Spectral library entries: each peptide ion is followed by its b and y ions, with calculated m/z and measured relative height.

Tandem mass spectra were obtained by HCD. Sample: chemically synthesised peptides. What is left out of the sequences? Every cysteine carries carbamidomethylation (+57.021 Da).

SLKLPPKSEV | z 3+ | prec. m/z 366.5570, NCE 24
118.0863	24 <y1>
201.1234	9 <b2>
270.1812	7 <b5²⁺>
328.6843	11 <y6²⁺>
329.2183	13 <b3>
426.2711	10 <b8²⁺>
442.3024	100 <b4>
449.2738	4 <y8²⁺>
462.2558	14 <y4>
490.7924	18 <b9²⁺>
539.3552	8 <b5>
559.3086	75 <y5>
636.4079	3 <b6>
656.3614	15 <y6>
769.4454	3 <y7>

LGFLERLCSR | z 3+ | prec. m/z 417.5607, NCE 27
171.1128	3 <b2>
175.1190	1 <y1>
262.1510	1 <y2>
318.1812	1 <b3>
346.1870	3 <y5²⁺>
410.7083	6 <y6²⁺>
422.1816	1 <y3>
467.2504	14 <y7²⁺>
535.2657	1 <y4>
540.7845	30 <y8²⁺>
569.2953	100 <y9²⁺>

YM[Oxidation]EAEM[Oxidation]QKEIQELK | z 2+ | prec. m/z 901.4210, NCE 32
147.1128	57 <y1>
260.1969	97 <y2>
311.1060	100 <b2>
389.2395	43 <y3>
440.1486	74 <b3>
511.1857	29 <b4>
517.2980	54 <y4>
581.8105	7 <y9²⁺>
586.7336	7 <b9²⁺>
630.3821	51 <y5>
640.2283	23 <b5>
646.3317	8 <y10²⁺>
681.8503	29 <y11²⁺>
746.3716	45 <y12²⁺>
759.4247	69 <y6>
771.8262	32 <b12²⁺>
819.8893	26 <y13²⁺>
887.5197	61 <y7>
1015.5782	35 <y8>
1162.6136	39 <y9>
1172.4598	12 <b9>
1285.5439	21 <b10>
1291.6562	24 <y10>
1362.6934	20 <y11>
1413.6025	9 <b11>
1491.7360	22 <y12>

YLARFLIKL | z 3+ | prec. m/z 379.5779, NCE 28
132.1019	17 <y1>
252.6501	1 <b4²⁺>
260.1969	53 <y2>
277.1547	8 <b2>
373.2809	8 <y3>
395.2709	2 <y6²⁺>
430.7895	100 <y7²⁺>
486.3650	2 <y4>
487.3315	65 <y8²⁺>
504.2929	2 <b4>
633.4334	1 <y5>
651.3613	3 <b5>
764.4454	8 <b6>
789.5345	1 <y6>
860.5717	7 <y7>
877.5294	4 <b7>

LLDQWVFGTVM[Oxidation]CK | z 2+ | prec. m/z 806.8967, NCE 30
147.1128	32 <y1>
227.1754	37 <b2>
307.1435	25 <y2>
342.2024	21 <b3>
454.1789	25 <y3>
470.2609	17 <b4>
553.2473	17 <y4>
656.3402	14 <b5>
711.3164	52 <y6>
750.3547	40 <y12²⁺>
755.4086	13 <b6>
858.3848	100 <y7>
957.4532	50 <y8>
1143.5326	26 <y9>
1386.6180	15 <y11>

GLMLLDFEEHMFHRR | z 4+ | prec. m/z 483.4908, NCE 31
171.1128	16 <b2>
175.1190	10 <y1>
234.6431	1 <y3²⁺>
295.1538	1 <y6³⁺>
302.1533	9 <b3>
308.1773	1 <y4²⁺>
331.2201	1 <y2>
338.1680	1 <y7³⁺>
373.6976	2 <y5²⁺>
415.2374	2 <b4>
430.2050	6 <y9³⁺>
442.2270	14 <y6²⁺>
468.2790	1 <y3>
468.5473	5 <y10³⁺>
506.2420	8 <y11³⁺>
506.7483	13 <y7²⁺>
543.9366	2 <y12³⁺>
571.2697	18 <y8²⁺>
587.6168	1 <y13³⁺>
644.8038	55 <y9²⁺>
702.3173	100 <y10²⁺>
746.3879	1 <y5>
758.8593	84 <y11²⁺>
815.4014	20 <y12²⁺>

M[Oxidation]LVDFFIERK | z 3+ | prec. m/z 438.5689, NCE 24
147.1128	3 <y1>
152.1106	7 <y2²⁺>
216.6319	2 <y3²⁺>
261.1267	10 <b2>
273.1739	18 <y4²⁺>
303.2139	9 <y2>
346.7081	18 <y5²⁺>
360.1952	6 <b3>
420.2423	48 <y6²⁺>
432.2565	49 <y3>
475.2221	8 <b4>
477.7558	51 <y7²⁺>
527.2900	100 <y8²⁺>
545.3406	58 <y4>
583.8320	27 <y9²⁺>
622.2905	7 <b5>
692.4090	24 <y5>
769.3589	2 <b6>
839.4774	5 <y6>
954.5043	5 <y7>
1053.5728	1 <y8>

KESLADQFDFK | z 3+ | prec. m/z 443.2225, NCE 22
147.1128	12 <y1>
229.6341	1 <b4²⁺>
258.1448	13 <b2>
265.1526	12 <b5²⁺>
278.6419	9 <y4²⁺>
294.1812	47 <y2>
322.6661	17 <b6²⁺>
342.6712	10 <y5²⁺>
345.1768	11 <b3>
386.6954	6 <b7²⁺>
400.1847	13 <y6²⁺>
409.2082	42 <y3>
435.7032	3 <y7²⁺>
458.2609	99 <b4>
492.2453	1 <y8²⁺>
517.7431	1 <b9²⁺>
529.2980	62 <b5>
556.2766	100 <y4>
644.3250	41 <b6>
684.3351	29 <y5>
772.3835	17 <b7>
799.3621	30 <y6>
870.3992	2 <y7>
1034.4789	1 <b9>

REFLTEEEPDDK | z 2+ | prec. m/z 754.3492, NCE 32
147.1128	32 <y1>
262.1397	90 <y2>
286.1510	5 <b2>
377.1667	12 <y3>
433.2194	3 <b3>
453.2218	2 <b7²⁺>
474.2195	98 <y4>
546.3035	11 <b4>
603.2620	8 <y5>
647.3511	10 <b5>
732.3046	6 <y6>
776.3937	25 <b6>
861.3472	3 <y7>
905.4363	40 <b7>
962.3949	4 <y8>
1034.4789	100 <b8>
1075.4790	1 <y9>
1131.5317	2 <b9>
1222.5474	2 <y10>
1246.5586	48 <b10>
1351.5900	2 <y11>
1361.5856	26 <b11>

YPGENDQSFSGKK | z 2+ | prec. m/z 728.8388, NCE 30
147.1128	6 <y1>
261.1234	6 <b2>
275.2078	2 <y2>
318.1448	3 <b3>
332.2292	4 <y3>
419.2613	6 <y4>
447.1874	4 <b4>
505.7487	1 <y9²⁺>
561.2303	1 <b5>
566.3297	3 <y5>
570.2700	1 <y10²⁺>
598.7808	10 <y11²⁺>
647.3071	100 <y12²⁺>
653.3617	5 <y6>
676.2573	5 <b6>
781.4203	8 <y7>
804.3159	2 <b7>
891.3479	1 <b8>
896.4472	4 <y8>
1010.4902	11 <y9>
1038.4163	1 <b9>
1125.4484	1 <b10>
1139.5327	3 <y10>
1182.4698	2 <b11>
1196.5542	20 <y11>
1293.6069	4 <y12>
1310.5648	2 <b12>